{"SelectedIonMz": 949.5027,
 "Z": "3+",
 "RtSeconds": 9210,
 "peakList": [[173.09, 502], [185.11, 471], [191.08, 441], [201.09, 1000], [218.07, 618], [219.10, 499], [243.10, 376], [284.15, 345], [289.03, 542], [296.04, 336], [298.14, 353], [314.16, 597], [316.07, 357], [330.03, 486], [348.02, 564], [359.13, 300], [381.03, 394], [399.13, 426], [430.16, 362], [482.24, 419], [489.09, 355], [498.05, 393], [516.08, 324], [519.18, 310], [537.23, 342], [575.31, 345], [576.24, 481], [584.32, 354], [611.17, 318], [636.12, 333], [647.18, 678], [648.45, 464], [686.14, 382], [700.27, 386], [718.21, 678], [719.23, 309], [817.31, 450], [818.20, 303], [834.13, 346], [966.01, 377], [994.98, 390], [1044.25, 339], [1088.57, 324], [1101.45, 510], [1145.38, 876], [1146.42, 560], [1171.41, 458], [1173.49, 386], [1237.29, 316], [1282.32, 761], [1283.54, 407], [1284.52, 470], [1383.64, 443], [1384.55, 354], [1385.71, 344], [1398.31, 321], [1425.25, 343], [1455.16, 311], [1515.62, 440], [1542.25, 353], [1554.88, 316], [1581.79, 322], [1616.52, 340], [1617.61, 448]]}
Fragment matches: {"173.09": "a2", "201.09": "b2", "218.07": "y2", "289.03": "y3", "519.18": "y5", "576.24": "y6", "647.18": "y7 or b6", "718.21": "y8", "719.23": "y8 M+1", "817.31": "y9", "818.20": "y9 M+1", "994.98": "y21++", "1044.25": "y22++", "1088.57": "y12", "1145.38": "y13", "1146.42": "y13 M+1", "1383.64": "y15", "1384.55": "y15 M+1"}
Leading candidate: LSMESVLVTVTATMTHGSALVAAGTEAAK
P(correct): 99%
Not ruled out: none found
PTMs: none; Monoisotopic mass: 2845.4565 Da; Share of listed intensity explained: 33%; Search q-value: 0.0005; Protein match: Uncharacterized protein ORF123 (ORF123, F1D1E6)

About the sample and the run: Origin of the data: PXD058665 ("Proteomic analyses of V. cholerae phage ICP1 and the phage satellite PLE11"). The study covers Vibrio cholerae O1 biovar El Tor str. N16961 and Vibrio phage ICP1_2006_E. Experimental condition: strain: ICP1_2006_Dha_E deltaCRISPR deltacas2-3; material: purified ICP1 virions; genotype: PLE-negative host; treatment: infection with ICP1_2006_Dha_E deltaCRISPR deltacas2-3 at MOI 2.5. Cleaved with trypsin. Mass spectrometer Orbitrap Fusion Lumos, fragmentation HCD. Low-resolution MS/MS; allow 0.5 m/z on fragment masses.